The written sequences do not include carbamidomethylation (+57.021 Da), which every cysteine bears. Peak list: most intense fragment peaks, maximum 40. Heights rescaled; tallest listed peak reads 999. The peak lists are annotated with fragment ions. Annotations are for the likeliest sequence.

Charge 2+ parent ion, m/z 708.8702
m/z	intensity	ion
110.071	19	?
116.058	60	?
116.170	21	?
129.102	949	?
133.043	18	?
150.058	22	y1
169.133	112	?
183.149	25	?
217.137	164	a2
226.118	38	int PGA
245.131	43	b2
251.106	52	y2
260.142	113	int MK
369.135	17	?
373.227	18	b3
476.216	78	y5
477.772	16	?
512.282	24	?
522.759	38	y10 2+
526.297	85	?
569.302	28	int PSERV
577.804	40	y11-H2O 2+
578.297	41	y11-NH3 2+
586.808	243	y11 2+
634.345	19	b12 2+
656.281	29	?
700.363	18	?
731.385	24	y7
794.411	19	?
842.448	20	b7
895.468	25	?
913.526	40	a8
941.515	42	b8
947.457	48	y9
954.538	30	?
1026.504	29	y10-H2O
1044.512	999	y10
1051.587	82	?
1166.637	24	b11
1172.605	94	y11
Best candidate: LMKPSERVPGATM 0.99
Modified residues: none
Formula: C60H105N17O18S2
Calculated mass: 1415.7265 Da
Error: -0.5 ppm
Intensity explained: 59%
Bond coverage: 8 of 12
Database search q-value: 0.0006
Source protein: Methylmalonate-semialdehyde/malonate-semialdehyde dehydrogenase [acylating], mitochondrial (ALDH6A1, Q02252)
Precursor neutral mass: 1415.726 Da
Specificity: one end was not made by the enzyme
Residues whose order the peaks leave open: L1-M2, S5-E6, P9-A11

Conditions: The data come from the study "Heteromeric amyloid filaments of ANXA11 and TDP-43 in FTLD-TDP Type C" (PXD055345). Source species: Homo sapiens. Recorded for this sample: material: prefrontal cortex, sarkosyl-insoluble filament extract; clinical group: FTLD-TDP type C; extract: sarkosyl-insoluble, chymotrypsin digest; fraction: 4. The digest was prepared with chymotrypsin. Spectra were recorded on Q Exactive Plus using HCD fragmentation.